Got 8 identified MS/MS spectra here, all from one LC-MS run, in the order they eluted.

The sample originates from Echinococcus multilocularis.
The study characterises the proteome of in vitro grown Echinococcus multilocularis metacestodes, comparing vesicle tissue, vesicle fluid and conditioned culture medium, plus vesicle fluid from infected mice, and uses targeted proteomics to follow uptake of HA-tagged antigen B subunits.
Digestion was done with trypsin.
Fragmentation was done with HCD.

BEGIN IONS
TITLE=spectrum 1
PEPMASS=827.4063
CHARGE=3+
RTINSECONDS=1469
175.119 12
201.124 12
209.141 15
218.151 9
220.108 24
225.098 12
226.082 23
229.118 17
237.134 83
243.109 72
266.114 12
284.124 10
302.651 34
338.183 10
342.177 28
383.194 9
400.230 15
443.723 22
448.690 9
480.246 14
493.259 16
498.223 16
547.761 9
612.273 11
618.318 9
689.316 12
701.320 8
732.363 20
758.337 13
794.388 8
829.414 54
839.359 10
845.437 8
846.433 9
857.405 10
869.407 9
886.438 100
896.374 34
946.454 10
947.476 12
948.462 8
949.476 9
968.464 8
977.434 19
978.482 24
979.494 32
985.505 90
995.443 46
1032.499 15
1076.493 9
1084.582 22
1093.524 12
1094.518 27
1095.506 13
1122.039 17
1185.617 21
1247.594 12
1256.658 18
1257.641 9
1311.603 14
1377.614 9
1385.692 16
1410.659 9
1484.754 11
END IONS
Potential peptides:
* VHTEDAGEGVVEATVVGPNGREEK via the M+1 peak [high, 99%]
Fragment ions: {"y5": 618.318, "y6": 732.363, "y7": 829.414, "y8": 886.438, "y8^2": 443.723, "y9": 985.505, "y9^2": 493.259, "y10": 1084.582, "y11": 1185.617, "y12": 1256.658, "y13": 1385.692, "y14": 1484.754, "y19^2": 949.476, "y22^2": 1122.039, "b2": 237.134, "b3": 338.183, "b8": 839.359, "b9": 896.374, "b9^2": 448.690, "b10": 995.443, "b10^2": 498.223, "b11": 1094.518, "b11^2": 547.761, "b12^2": 612.273, "y8-NH3": 869.407, "y9-NH3": 968.464, "b10-H2O": 977.434, "b11-H2O": 1076.493, "b14-H2O": 1377.614, "b14-H2O^2": 689.316, "b22-H2O^2": 1093.524, "a2": 209.141, "internal-TV": 201.124, "internal-VE": 229.118}

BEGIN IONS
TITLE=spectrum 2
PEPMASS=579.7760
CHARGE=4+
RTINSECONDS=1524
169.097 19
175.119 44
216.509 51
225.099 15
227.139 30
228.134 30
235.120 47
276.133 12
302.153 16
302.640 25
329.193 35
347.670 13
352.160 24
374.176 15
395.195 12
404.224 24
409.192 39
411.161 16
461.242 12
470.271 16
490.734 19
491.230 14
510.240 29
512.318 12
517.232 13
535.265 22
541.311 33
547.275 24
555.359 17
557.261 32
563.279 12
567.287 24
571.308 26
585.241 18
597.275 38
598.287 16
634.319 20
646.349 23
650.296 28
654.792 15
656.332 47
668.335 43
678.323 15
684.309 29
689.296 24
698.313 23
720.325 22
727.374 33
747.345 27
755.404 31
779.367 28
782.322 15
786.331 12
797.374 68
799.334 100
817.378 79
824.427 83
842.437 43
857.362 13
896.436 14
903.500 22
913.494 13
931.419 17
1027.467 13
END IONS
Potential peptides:
* N[+0.9840]GFQHVDPHFQSPPADASHVK [fairly high, 90%]
Fragment ions: {"y4": 470.271, "y5": 541.311, "y6": 656.332, "y7": 727.374, "y8": 824.427, "y9^2": 461.242, "b5": 585.241, "b6": 684.309, "b7": 799.334, "b9^2": 517.232, "b11^2": 654.792, "b12^2": 698.313, "b12-H2O^2": 689.296, "internal-HVD": 352.160, "internal-DASH": 411.161, "internal-PHFQS": 597.275}

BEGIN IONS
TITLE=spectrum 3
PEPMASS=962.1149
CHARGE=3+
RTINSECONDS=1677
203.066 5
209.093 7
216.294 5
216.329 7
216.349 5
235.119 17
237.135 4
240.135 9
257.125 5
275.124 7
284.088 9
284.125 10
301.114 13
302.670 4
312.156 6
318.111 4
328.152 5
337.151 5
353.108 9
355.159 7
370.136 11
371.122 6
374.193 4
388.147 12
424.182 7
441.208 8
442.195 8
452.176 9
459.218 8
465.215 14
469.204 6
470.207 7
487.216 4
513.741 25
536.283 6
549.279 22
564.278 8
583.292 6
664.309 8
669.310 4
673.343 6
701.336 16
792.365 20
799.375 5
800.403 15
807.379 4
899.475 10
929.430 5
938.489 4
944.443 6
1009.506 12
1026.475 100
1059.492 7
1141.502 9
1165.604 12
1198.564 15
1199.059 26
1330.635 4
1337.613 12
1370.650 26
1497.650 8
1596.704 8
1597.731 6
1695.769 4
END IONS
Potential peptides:
* GQDSVPETVHHVVC[+57.0215]PVDPHQDTSWR via the M+2 peak [high, 99%]
Fragment ions: {"y4": 549.279, "y5": 664.309, "y6": 792.365, "y7": 929.430, "y7^2": 465.215, "y8": 1026.475, "y8^2": 513.741, "y9": 1141.502, "y11": 1337.613, "y11^2": 669.310, "y12": 1497.650, "y13": 1596.704, "y14": 1695.769, "y20^2": 1198.564, "b3": 301.114, "b4": 388.147, "b5": 487.216, "b3-NH3": 284.088, "b4-H2O": 370.136, "b4-NH3": 371.122, "b5-H2O": 469.204, "a5": 459.218, "internal-DS": 203.066, "internal-PH": 235.119, "internal-VH": 237.135, "internal-HH": 275.124, "internal-PVD": 312.156, "internal-PET": 328.152, "internal-VHH": 374.193, "internal-PETVH": 564.278, "internal-PETVHH": 701.336, "y20^2 13C": 1199.059}

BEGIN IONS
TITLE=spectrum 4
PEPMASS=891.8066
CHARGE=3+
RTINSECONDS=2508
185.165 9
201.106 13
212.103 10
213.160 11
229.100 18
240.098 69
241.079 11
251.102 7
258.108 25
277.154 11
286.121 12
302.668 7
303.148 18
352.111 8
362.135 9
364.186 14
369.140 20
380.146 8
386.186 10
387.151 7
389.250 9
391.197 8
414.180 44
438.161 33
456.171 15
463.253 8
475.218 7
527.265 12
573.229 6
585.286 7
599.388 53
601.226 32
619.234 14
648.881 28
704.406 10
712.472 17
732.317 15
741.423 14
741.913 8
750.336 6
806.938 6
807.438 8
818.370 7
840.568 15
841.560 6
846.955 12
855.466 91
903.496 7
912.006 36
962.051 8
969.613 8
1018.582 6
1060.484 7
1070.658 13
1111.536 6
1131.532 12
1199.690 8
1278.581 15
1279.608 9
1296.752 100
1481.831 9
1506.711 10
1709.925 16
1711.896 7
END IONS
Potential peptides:
* EQESYLVLPMGQPETEKLPITIR via the M+2 peak [high, 99%]
Fragment ions: {"y3": 389.250, "y5": 599.388, "y6": 712.472, "y7": 840.568, "y8": 969.613, "y9": 1070.658, "y10": 1199.690, "y11": 1296.752, "y11^2": 648.881, "y13": 1481.831, "y13^2": 741.423, "y14^2": 806.938, "y15": 1709.925, "y15^2": 855.466, "y16^2": 912.006, "b2": 258.108, "b3": 387.151, "b6": 750.336, "y15-NH3^2": 846.955, "y16-NH3^2": 903.496, "b2-H2O": 240.098, "b2-NH3": 241.079, "b3-H2O": 369.140, "b4-H2O": 456.171, "b5-H2O": 619.234, "b6-H2O": 732.317, "internal-LV-CO": 185.165, "internal-PM-CO": 201.106, "internal-LV": 213.160, "internal-PM": 229.100, "internal-SY": 251.102, "internal-YL": 277.154, "internal-PMG": 286.121, "internal-ESY-H2O": 362.135, "internal-SYL": 364.186, "internal-ESY": 380.146, "internal-PMGQ": 414.180, "internal-SYLV": 463.253, "internal-PETEK": 585.286, "y14^2 13C": 807.438}

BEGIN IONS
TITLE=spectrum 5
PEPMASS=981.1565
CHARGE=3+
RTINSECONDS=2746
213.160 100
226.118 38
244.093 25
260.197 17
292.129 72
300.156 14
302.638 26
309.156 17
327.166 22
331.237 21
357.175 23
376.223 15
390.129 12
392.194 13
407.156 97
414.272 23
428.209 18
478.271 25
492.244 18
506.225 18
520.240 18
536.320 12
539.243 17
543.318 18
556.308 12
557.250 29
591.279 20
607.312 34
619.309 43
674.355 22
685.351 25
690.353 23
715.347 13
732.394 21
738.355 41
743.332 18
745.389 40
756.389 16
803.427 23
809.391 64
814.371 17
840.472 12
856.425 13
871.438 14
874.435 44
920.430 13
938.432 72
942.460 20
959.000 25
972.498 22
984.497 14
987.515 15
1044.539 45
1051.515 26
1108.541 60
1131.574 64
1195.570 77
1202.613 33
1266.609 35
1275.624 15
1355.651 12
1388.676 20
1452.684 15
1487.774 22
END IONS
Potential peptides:
* IVYQDIAKPQTTEWASGLEAMEM[+15.9949]ALK via the M+2 peak [high, 99%]
Fragment ions: {"y2": 260.197, "y3": 331.237, "y4": 478.271, "y5": 607.312, "y6": 738.355, "y7": 809.391, "y8": 938.432, "y9": 1051.515, "y10": 1108.541, "y11": 1195.570, "y12": 1266.609, "y13": 1452.684, "b2": 213.160, "b3": 376.223, "b5": 619.309, "b6": 732.394, "b7": 803.427, "b13": 1487.774, "y4-CH4SO": 414.272, "y6-CH4SO": 674.355, "y7-CH4SO": 745.389, "y8-CH4SO": 874.435, "y8-H2O": 920.430, "y9-CH4SO": 987.515, "y10-CH4SO": 1044.539, "y11-CH4SO": 1131.574, "y12-CH4SO": 1202.613, "y24-NH3^2": 1355.651, "b25-NH3^2": 1388.676, "internal-PQ": 226.118, "internal-QD": 244.093, "internal-YQ": 292.129, "internal-DIA": 300.156, "internal-PQT-H2O": 309.156, "internal-PQT": 327.166, "internal-QDI": 357.175, "internal-YQD": 407.156, "internal-VYQD": 506.225, "internal-YQDI": 520.240, "internal-PQTTEW": 743.332}

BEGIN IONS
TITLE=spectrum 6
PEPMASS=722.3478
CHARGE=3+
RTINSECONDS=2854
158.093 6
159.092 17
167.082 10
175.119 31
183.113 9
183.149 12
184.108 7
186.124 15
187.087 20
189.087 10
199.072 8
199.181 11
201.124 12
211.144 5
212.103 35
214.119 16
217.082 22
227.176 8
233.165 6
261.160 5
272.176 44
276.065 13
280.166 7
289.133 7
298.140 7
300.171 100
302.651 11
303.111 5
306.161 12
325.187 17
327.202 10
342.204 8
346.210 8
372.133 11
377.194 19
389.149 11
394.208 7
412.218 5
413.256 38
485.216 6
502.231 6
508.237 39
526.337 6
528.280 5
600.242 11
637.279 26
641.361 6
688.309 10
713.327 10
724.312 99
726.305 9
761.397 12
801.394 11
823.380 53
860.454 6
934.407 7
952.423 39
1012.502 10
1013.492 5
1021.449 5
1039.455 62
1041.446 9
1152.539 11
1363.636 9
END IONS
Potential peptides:
* LWLIDC[+57.0215]PNLSEVSEMAMR via the M+1 peak [high, 99%]
Fragment ions: {"y1": 175.119, "y2": 306.161, "y3": 377.194, "y4": 508.237, "y5": 637.279, "y6": 724.312, "y7": 823.380, "y8": 952.423, "y9": 1039.455, "y10": 1152.539, "y12": 1363.636, "b2": 300.171, "b3": 413.256, "b4": 526.337, "b5": 641.361, "b6": 801.394, "y1-NH3": 158.093, "y2-NH3": 289.133, "y8-H2O": 934.407, "y9-H2O": 1021.449, "a2": 272.176, "internal-LS-H2O": 183.113, "internal-PN-CO": 184.108, "internal-SE-CO": 189.087, "internal-SE-H2O": 199.072, "internal-LI-CO": 199.181, "internal-LS": 201.124, "internal-PN": 212.103, "internal-SE": 217.082, "internal-LI": 227.176, "internal-DC[+57.0215]": 276.065, "internal-PNL": 325.187, "internal-LID": 342.204, "internal-C[+57.0215]PN": 372.133, "internal-IDC[+57.0215]": 389.149, "internal-PNLS": 412.218, "internal-C[+57.0215]PNL": 485.216, "internal-LIDC[+57.0215]": 502.231, "internal-WLID": 528.280, "W immonium": 159.092}

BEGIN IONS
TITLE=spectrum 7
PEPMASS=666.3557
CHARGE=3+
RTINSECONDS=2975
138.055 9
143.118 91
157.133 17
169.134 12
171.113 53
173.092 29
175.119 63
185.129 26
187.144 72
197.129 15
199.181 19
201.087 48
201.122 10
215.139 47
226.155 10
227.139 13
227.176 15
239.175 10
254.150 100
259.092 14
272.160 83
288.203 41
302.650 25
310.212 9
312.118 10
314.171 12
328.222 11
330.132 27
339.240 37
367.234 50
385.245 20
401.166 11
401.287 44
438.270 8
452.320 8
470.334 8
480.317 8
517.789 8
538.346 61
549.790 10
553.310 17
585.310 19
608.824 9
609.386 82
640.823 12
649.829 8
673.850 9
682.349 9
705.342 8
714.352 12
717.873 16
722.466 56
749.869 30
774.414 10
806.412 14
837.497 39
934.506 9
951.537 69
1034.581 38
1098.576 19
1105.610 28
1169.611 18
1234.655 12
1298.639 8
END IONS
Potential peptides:
* GLTLLAEEAM[+15.9949]NDIAHLLR via the M+1 peak [high, 99%]
Fragment ions: {"y1": 175.119, "y2": 288.203, "y3": 401.287, "y4": 538.346, "y5": 609.386, "y6": 722.466, "y7": 837.497, "y8": 951.537, "y9": 1098.576, "y9^2": 549.790, "y10": 1169.611, "y10^2": 585.310, "y11^2": 649.829, "y12^2": 714.352, "y13^2": 749.869, "y14^2": 806.412, "b2": 171.113, "b3": 272.160, "b4": 385.245, "y8-NH3": 934.506, "y9-CH4SO": 1034.581, "y9-CH4SO^2": 517.789, "y10-CH4SO": 1105.610, "y10-CH4SO^2": 553.310, "y11-CH4SO": 1234.655, "y11-H2O^2": 640.823, "y12-CH4SO^2": 682.349, "y12-H2O^2": 705.342, "y13-CH4SO^2": 717.873, "y14-CH4SO^2": 774.414, "b3-H2O": 254.150, "b4-H2O": 367.234, "b5-H2O": 480.317, "a2": 143.118, "internal-LA-CO": 157.133, "internal-AE-CO": 173.092, "internal-LA": 185.129, "internal-LT-CO": 187.144, "internal-LT-H2O": 197.129, "internal-LL-CO": 199.181, "internal-AE": 201.087, "internal-LT": 215.139, "internal-LL": 227.176, "internal-EE": 259.092, "internal-LTL-H2O": 310.212, "internal-AEE-H2O": 312.118, "internal-LAE": 314.171, "internal-LTL": 328.222, "internal-AEE": 330.132, "internal-AEEA": 401.166}

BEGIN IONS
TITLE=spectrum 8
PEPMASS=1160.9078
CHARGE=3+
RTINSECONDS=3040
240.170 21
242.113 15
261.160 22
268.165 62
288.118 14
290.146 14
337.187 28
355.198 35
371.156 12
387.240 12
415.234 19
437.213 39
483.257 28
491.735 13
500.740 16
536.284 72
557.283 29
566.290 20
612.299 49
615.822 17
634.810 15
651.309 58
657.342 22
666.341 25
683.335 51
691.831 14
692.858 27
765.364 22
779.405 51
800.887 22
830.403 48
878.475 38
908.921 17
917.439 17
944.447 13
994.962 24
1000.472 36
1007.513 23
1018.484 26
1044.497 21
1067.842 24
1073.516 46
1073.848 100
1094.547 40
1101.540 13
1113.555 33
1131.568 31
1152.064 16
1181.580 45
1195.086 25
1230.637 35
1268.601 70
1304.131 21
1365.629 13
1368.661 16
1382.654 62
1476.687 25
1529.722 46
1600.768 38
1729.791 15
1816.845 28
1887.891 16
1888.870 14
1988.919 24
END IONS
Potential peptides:
* FIPGLSQEAFSTIVTASEAFNSSSEVKDVFDR via the M+2 peak [fairly high, 95%]
Fragment ions: {"y2": 290.146, "y3": 437.213, "y4": 536.284, "y5": 651.309, "y6": 779.405, "y7": 878.475, "y8": 1007.513, "y9": 1094.547, "y10": 1181.580, "y11": 1268.601, "y11^2": 634.810, "y12": 1382.654, "y12^2": 691.831, "y13": 1529.722, "y13^2": 765.364, "y14": 1600.768, "y14^2": 800.887, "y15": 1729.791, "y16": 1816.845, "y16^2": 908.921, "y17^2": 944.447, "y18": 1988.919, "y18^2": 994.962, "y19^2": 1044.497, "y22^2": 1195.086, "y24^2": 1304.131, "y25^2": 1368.661, "y30^3": 1073.516, "b2": 261.160, "b4": 415.234, "y12-NH3": 1365.629, "a4": 387.240, "internal-IPG": 268.165, "internal-ASE": 288.118, "internal-PGLS": 355.198, "internal-PGLSQ": 483.257, "internal-PGLSQE": 612.299, "y30^3 13C": 1073.848}